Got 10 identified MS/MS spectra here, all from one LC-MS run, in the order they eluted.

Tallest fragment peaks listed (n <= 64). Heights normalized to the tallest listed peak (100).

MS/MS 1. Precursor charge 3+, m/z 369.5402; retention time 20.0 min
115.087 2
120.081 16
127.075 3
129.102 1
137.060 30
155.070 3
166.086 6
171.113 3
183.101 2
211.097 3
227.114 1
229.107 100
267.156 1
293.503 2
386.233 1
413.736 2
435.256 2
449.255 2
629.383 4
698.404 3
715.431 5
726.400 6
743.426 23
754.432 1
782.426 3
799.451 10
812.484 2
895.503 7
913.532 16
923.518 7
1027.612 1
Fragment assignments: b6 (743.426) | Imm-F (120.081) | b8-18 (923.518) | b6-17 (726.400) | y1 (166.086) | a6 (715.431) | b5 (629.383) | b2-17 (227.114)
Proposed sequence: SRKTRNPTF
Conf.: strong
Alternatives: none close

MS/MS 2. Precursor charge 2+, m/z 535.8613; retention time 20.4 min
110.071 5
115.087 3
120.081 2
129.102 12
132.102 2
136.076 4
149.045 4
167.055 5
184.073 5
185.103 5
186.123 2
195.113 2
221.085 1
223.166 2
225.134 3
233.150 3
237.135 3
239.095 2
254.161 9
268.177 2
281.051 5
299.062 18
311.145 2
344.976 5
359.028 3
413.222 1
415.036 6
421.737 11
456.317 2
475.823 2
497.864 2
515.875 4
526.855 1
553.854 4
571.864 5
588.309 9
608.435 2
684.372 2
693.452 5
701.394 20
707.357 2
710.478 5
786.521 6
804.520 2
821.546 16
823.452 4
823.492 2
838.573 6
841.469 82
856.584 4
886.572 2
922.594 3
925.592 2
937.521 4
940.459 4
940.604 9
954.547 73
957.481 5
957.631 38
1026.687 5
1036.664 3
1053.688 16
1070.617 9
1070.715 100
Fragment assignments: parent (1070.715) | b7-17 (821.546) | b7 (838.573) | y7 (786.521) | b6 (710.478) | b6-17 (693.452) | b8-17 (922.594) | y2 (233.150) | y1 (132.102) | y8-17 (925.592) | b2-17 (268.177) | parent-18^2 (526.855)
Proposed sequence: KRVRIGKTL
Conf.: strong
Alternatives: none close

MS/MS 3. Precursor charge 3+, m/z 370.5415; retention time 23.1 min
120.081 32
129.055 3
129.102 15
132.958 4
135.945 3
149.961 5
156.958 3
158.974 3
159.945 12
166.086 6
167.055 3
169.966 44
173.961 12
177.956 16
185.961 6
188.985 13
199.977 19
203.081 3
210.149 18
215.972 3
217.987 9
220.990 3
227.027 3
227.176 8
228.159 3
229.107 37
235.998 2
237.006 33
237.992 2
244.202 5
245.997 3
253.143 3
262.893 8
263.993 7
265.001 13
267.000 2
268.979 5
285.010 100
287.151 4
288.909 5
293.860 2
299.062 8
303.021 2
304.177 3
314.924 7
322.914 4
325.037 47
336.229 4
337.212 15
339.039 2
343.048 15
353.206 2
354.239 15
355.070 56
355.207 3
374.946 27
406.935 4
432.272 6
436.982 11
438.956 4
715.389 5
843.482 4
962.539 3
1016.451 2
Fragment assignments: Imm-F (120.081) | y1 (166.086) | b3 (432.272) | b6 (715.389) | b7 (843.482) | b2-17 (287.151) | y8 (962.539) | b2 (304.177)
Proposed sequence: FRKPGEKTF
Conf.: strong
Alternatives: none close

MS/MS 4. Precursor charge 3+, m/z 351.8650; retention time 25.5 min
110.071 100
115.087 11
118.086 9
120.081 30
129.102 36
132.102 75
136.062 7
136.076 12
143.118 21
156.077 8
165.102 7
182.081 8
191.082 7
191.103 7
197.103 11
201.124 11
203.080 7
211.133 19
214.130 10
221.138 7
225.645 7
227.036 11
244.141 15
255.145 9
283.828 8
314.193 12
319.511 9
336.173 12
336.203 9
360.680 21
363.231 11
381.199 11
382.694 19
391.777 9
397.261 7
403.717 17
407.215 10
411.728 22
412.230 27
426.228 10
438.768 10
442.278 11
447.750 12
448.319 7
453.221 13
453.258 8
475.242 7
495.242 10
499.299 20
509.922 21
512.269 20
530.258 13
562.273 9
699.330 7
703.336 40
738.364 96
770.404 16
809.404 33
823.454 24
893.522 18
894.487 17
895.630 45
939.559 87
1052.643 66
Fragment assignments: Imm-H (110.071) | b6 (738.364) | y1 (132.102) | b6-18^2 (360.680) | b2 (244.141) | b3 (381.199) | b4 (495.242) | b7^2 (426.228) | b3^2 (191.103)
Proposed sequence: SRHNKDIAL
Conf.: very strong
Alternatives: none close

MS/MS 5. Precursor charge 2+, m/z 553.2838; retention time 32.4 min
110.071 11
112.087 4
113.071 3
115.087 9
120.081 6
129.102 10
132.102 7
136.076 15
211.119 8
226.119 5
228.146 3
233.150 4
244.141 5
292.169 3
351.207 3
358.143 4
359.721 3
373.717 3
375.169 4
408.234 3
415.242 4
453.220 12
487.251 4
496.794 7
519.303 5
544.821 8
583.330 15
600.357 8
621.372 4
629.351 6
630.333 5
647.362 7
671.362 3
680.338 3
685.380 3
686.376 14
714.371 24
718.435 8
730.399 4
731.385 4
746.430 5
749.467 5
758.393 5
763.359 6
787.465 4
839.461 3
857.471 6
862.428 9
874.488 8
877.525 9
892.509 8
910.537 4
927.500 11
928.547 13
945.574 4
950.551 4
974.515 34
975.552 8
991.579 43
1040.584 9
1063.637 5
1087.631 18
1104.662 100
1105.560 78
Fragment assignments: parent (1105.560) | b6-17 (714.371) | b5-17 (583.330) | y7 (862.428) | b5 (600.357) | y6 (763.359) | b2 (244.141) | y3 (375.169) | y3-17 (358.143) | Imm-R-17 (112.087) | b5-17^2 (292.169)
Proposed sequence: SRVTRMPQM
Conf.: strong
Alternatives: none close
Likely also present: ARQKFRSVL, charge 2, m/z 552.84; its peaks: y1 (132.102) | b2 (228.146) | y5 (621.372) | y6 (749.467) | b6 (787.465) | y7 (877.525)

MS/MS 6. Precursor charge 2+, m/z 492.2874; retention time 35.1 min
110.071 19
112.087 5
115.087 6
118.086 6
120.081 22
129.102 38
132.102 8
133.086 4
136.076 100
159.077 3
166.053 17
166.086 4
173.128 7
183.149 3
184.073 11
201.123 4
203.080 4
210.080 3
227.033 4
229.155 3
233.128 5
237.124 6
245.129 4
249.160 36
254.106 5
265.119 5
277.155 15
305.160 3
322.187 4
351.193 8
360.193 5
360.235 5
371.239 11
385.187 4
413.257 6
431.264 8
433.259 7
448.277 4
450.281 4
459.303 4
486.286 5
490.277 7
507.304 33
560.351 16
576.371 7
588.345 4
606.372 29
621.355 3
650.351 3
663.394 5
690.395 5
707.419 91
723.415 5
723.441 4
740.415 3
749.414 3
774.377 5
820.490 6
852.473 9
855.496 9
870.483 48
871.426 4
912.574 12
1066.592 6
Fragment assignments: Imm-Y (136.076) | y6 (707.419) | y7 (870.483) | a2 (249.160) | y4 (507.304) | y5 (606.372) | Imm-F (120.081) | b2 (277.155) | y7-18 (852.473) | y4-17 (490.277) | internal-TV-28 (173.128) | y3-17 (433.259) | internal-YT-28 (237.124) | y6-17 (690.395) | Imm-R-17 (112.087) | internal-YT (265.119) | b3-18 (360.193) | y1 (166.086) | y3 (450.281) | internal-TV (201.123) | y2 (322.187) | y2-17 (305.160)
Proposed sequence: IYTVGKRF
Conf.: very strong
Alternatives: none close

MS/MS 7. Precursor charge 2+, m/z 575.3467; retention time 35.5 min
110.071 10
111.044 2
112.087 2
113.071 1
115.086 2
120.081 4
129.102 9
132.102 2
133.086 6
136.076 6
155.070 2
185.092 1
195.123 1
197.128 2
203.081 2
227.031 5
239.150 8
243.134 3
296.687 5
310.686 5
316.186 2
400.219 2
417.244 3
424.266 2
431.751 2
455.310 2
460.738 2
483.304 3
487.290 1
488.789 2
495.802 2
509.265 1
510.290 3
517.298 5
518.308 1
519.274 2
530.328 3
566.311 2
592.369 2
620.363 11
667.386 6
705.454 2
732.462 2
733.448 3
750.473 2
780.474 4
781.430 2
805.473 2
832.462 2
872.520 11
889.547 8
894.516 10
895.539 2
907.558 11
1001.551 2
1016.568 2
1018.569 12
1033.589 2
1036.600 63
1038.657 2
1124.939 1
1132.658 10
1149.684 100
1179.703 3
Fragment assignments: parent (1149.684) | b7-17 (872.520) | b5 (620.363) | y7 (894.516) | Imm-H (110.071) | b7 (889.547) | b2-17 (239.150) | y5 (667.386) | b5^2 (310.686) | y8-17^2 (517.298) | y6 (780.474) | b4 (483.304) | b6 (733.448) | y4 (530.328) | y2-18 (243.134) | y3 (417.244) | a6 (705.454) | Imm-R-17 (112.087) | a5 (592.369) | y3-17 (400.219) | y8-17 (1033.589) | y1 (132.102) | a4 (455.310)
Proposed sequence: VRNLHIREL
Conf.: very strong
Alternatives: none close

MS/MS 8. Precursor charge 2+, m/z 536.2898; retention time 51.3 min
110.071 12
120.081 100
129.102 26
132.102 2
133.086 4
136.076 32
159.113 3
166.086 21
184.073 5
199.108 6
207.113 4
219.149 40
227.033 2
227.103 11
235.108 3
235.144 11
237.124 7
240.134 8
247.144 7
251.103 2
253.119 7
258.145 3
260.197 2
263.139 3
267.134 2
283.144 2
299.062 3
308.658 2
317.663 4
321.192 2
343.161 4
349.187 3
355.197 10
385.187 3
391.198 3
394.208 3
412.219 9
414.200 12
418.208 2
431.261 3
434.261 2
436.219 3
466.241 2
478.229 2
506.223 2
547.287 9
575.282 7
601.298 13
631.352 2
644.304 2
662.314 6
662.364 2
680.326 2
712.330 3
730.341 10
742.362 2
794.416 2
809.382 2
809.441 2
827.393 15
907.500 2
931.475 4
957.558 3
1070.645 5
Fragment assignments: Imm-F (120.081) | Imm-Y (136.076) | a2 (235.144) | b2 (263.139) | y1 (132.102) | y7 (809.441) | y2 (260.197) | y4 (434.261)
Proposed sequence: VYFVESSKL
Conf.: very strong
Alternatives: none close

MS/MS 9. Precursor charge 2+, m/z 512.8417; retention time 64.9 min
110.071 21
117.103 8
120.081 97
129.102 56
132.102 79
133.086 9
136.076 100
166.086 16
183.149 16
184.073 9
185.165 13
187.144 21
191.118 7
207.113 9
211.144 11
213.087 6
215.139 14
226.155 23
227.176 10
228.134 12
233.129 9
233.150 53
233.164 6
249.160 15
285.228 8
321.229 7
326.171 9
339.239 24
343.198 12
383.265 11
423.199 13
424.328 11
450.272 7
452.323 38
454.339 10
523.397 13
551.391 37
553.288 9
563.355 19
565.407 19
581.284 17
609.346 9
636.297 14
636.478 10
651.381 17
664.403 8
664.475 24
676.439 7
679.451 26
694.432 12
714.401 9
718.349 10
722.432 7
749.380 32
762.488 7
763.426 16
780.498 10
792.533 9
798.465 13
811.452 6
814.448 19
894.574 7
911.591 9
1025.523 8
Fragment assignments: y1 (132.102) | y2 (233.150) | b4 (452.323) | internal-PKLLV (551.391) | internal-PKLLVQ (679.451) | b6 (664.475) | b3 (339.239) | b5 (565.407) | a2 (183.149) | y2-18 (215.139) | y3-18 (343.198) | a4 (424.328) | b2 (211.144) | internal-KLLV (454.339) | a6 (636.478) | y8 (911.591) | b7 (792.533) | b3-18 (321.229)
Proposed sequence: IPKLLVQTI
Conf.: very strong
Alternatives: none close

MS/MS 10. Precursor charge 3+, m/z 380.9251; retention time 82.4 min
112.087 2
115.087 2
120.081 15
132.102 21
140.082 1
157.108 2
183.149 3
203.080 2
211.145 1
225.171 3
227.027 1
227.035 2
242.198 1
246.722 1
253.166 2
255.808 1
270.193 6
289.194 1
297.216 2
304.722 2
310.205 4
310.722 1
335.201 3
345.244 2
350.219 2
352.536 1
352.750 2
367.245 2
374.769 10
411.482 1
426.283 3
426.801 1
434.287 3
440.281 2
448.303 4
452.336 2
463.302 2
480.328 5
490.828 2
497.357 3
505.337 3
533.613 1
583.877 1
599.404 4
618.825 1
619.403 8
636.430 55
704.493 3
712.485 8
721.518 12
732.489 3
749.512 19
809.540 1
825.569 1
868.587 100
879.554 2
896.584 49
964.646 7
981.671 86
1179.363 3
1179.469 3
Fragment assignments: a7 (868.587) | b5 (636.430) | b7 (896.584) | y1 (132.102) | b6 (749.512) | Imm-F (120.081) | a6 (721.518) | b5-17 (619.403) | b2 (270.193) | b4 (480.328) | b5-17^2 (310.205) | b6-17 (732.489) | internal-LP-28 (183.149) | y4 (505.337) | b3-17 (350.219) | Imm-R-17 (112.087) | b3 (367.245) | b7-17 (879.554) | b2-17 (253.166) | a4 (452.336) | b4-17 (463.302) | b7-17^2 (440.281) | a2 (242.198) | internal-LP (211.145)
Proposed sequence: RLPLRLFLI
Conf.: very strong
Alternatives: none close

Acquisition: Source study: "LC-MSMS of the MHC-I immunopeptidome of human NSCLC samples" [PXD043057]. Organism of origin: Homo sapiens. Proteogenomic study of the MHC class I immunopeptidome of primary non-small cell lung cancer tumors, using sample-specific RNA-seq databases to identify MHC I-associated peptides and classify them as mutated or unmutated tumor antigens. All runs are tumor samples from individual patients, some injected twice, with no treatment or control groups. Protease digestion: not performed. The instrument in this experiment was orbitrap.